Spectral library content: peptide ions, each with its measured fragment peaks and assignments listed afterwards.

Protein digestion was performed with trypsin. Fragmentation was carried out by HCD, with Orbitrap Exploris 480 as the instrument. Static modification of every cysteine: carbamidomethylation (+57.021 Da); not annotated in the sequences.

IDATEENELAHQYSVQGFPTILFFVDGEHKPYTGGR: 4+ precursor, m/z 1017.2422
110.071	16	immonium H
120.081	37	immonium F
129.102	24	?
136.075	28	immonium Y
138.055	10	?
143.117	11	?
171.112	13	?
175.119	11	y1
199.108	10	?
199.180	47	?
201.124	19	a2
204.086	20	?
213.087	10	?
226.118	12	?
227.175	30	?
228.134	12	?
229.118	47	b2
258.145	10	?
284.197	51	?
300.155	22	b3
312.192	10	int. PTI
358.135	10	?
369.286	11	?
388.221	46	?
425.276	12	int. PTIL
489.266	12	?
551.277	11	y10(2+)
581.792	14	?
650.327	68	y6
678.686	16	y18(3+)
775.395	41	?
778.418	13	y7
805.392	12	y14(2+)
805.891	13	y14(2+) M+1
829.879	11	?
830.381	13	?
861.933	23	y15(2+)
884.451	9	?
886.427	16	?
915.481	14	y8
918.481	10	y16(2+)
922.446	10	?
941.450	24	?
942.966	15	?
943.459	29	?
968.997	13	y17(2+)
979.145	22	?
994.492	16	?
999.466	11	?
1000.459	14	?
1005.470	11	?
1007.426	14	?
1008.416	35	?
1009.019	14	y18-NH3(2+)
1011.173	17	?
1026.548	32	?
1050.006	10	?
1091.568	14	?
1101.544	31	y10
1119.569	47	y20(2+)
1136.557	19	y30(3+)
1161.582	28	?
1162.578	41	?
1163.583	74	?
1175.584	23	?
1180.249	28	?
1183.598	21	y21(2+)
1189.591	18	?
1213.559	14	?
1216.565	17	y11
1222.599	17	y32(3+)
1222.915	27	?
1223.267	14	?
1233.127	11	y22(2+)
1256.280	10	y33(3+)
1276.649	16	y23(2+)
1279.954	12	y34(3+)
1282.610	10	?
1283.089	28	?
1315.628	14	y12
1317.630	11	?
1318.307	12	y35(3+)
1318.630	32	y35(3+) M+1
1325.616	14	?
1326.119	37	?
1326.618	86	?
1330.697	24	?
1331.141	11	?
1358.177	11	y24(2+)
1384.714	17	?
1402.648	12	?
1411.170	22	?
1411.666	100	?
1462.700	15	y13
1463.717	15	?
1491.731	13	?
1609.780	16	y14
3563.753	11	?
3564.590	12	?
3639.786	13	?
Assignment confidence: secure

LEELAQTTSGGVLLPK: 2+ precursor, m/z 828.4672
110.071	34	?
120.081	36	?
124.185	10	?
127.039	20	?
129.102	35	y1-H2O
136.076	21	?
138.055	17	?
146.039	10	?
147.112	15	y1
158.423	10	?
168.066	12	?
175.119	36	?
188.071	11	?
201.123	42	?
203.102	10	?
203.710	10	?
204.087	18	?
215.139	41	a2
226.118	16	?
229.118	94	?
238.233	10	?
239.114	13	?
242.453	12	?
243.134	87	b2
244.165	100	y2
259.091	13	?
266.163	10	?
328.186	13	?
352.202	12	?
357.250	14	y3
372.177	75	b3
385.255	11	?
434.614	11	?
443.213	22	int. EELA
448.214	34	?
457.266	19	?
458.300	13	?
470.224	14	?
470.334	18	y4
470.814	12	?
556.298	11	b5
561.300	33	?
683.450	17	y7
689.360	28	?
729.411	15	?
770.478	17	y8
802.443	45	?
811.438	12	?
815.420	15	?
821.659	11	?
871.525	41	y9
915.526	16	?
972.575	73	y10
981.453	12	?
1049.514	14	?
1052.878	11	?
1086.594	27	?
1100.628	50	y11
1171.668	56	y12
1201.614	78	?
1330.661	41	?
1429.721	20	?
Assignment confidence: secure

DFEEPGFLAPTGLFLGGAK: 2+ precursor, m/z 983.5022
114.622	3	?
115.012	3	?
120.081	13	immonium F
129.102	6	y1-H2O
136.076	9	?
139.798	3	?
146.060	2	?
146.419	3	?
147.113	4	y1
155.081	6	int. PG
159.092	3	?
172.108	5	?
175.119	4	?
185.092	3	?
194.744	3	?
200.140	3	y2-H2O
205.850	2	?
213.087	4	?
213.123	3	?
226.119	4	?
229.828	3	?
235.107	45	a2
238.229	2	?
241.082	6	int. EE-H2O
242.150	3	?
259.092	14	int. EE
263.103	37	b2
265.082	2	?
274.155	6	?
275.173	3	y3
277.118	3	int. FE
302.150	26	int. PGF
318.149	5	?
332.193	7	y4
373.187	3	?
385.187	5	?
387.238	11	?
392.145	24	b3
415.233	16	int. PGFL
417.178	4	?
423.449	2	?
445.276	12	y5
458.277	12	?
465.725	3	?
472.007	2	?
474.128	4	?
475.114	3	?
486.270	18	int. PGFLA
488.287	4	?
493.192	3	a4
498.337	3	?
516.283	3	int. PTGLF
521.187	7	b4
526.264	5	?
547.299	2	?
592.346	8	y6
605.995	2	?
611.423	5	?
705.428	4	y7
723.410	15	y15(2+)
731.764	2	?
762.449	5	y8
780.849	2	?
798.894	2	?
814.452	3	?
822.331	6	b7
854.482	4	?
863.494	5	y9
942.546	3	y10-H2O
960.550	100	y10
960.671	5	?
1001.542	3	?
1007.441	3	?
1031.588	55	y11
1031.724	3	?
1090.588	4	?
1114.627	3	?
1144.671	24	y12
1196.651	3	?
1291.745	6	y13
1348.762	8	y14
1392.753	3	?
1445.813	49	y15
1448.039	3	?
1455.071	2	?
1504.829	3	?
1519.217	3	?
1575.857	4	?
Assignment confidence: secure